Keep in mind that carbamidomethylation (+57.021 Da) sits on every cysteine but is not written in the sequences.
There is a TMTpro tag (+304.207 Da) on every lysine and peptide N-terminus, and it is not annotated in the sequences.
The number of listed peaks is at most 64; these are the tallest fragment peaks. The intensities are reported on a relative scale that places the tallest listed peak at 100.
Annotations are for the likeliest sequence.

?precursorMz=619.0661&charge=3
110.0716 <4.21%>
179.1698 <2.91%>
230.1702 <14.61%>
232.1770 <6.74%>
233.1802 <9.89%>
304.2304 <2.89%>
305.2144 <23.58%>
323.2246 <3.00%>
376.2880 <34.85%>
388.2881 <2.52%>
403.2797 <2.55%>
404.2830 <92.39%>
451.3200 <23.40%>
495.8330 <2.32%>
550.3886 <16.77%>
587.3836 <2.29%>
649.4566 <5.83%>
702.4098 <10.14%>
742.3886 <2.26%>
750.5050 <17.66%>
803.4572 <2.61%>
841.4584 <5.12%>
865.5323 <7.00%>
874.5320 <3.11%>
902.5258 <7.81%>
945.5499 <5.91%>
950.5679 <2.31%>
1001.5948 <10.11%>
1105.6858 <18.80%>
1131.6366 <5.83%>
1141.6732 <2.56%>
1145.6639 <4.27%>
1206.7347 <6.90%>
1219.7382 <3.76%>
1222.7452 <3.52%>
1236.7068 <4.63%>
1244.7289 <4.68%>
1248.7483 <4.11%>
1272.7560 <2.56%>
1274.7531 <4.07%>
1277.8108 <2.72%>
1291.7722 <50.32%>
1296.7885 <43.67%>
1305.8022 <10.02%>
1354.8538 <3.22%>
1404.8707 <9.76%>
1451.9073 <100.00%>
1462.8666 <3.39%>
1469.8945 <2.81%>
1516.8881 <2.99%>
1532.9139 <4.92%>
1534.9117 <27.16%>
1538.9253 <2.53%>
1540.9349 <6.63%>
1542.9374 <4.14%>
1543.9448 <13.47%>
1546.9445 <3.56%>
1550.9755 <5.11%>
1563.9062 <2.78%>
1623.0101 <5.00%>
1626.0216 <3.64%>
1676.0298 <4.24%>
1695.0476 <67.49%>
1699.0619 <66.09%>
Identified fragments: {"tag ion": 305.2144, "a1": 376.2880, "b1": 404.2830, "y1": 451.3200, "b4 2+": 495.8330, "y2": 550.3886, "int PGK": 587.3836, "y3": 649.4566, "int PGKD": 702.4098, "y4": 750.5050, "int PGKDT": 803.4572, "y5": 865.5323, "int PGKDTV": 902.5258, "b5": 1105.6858, "b6": 1206.7347, "a7": 1277.8108, "b7": 1305.8022, "y7": 1354.8538, "b8": 1404.8707, "y8": 1451.9073}
Proposed peptides:
  VPGKDTVVK, almost certain
Precursor error: +0.2 ppm | Bond coverage: 7 of 8 | Organism: Python bivittatus

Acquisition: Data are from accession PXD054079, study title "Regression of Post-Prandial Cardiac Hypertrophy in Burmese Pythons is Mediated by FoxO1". The sample under study is from Python bivittatus. Sample conditions: material: heart ventricle tissue; mixed: pooled feeding timepoints (TMT multiplex). Peptides were generated by digestion with trypsin. The data come from Q Exactive HF-X. Multiply charged fragments may be listed at their singly charged m/z, since the data were charge-deconvoluted.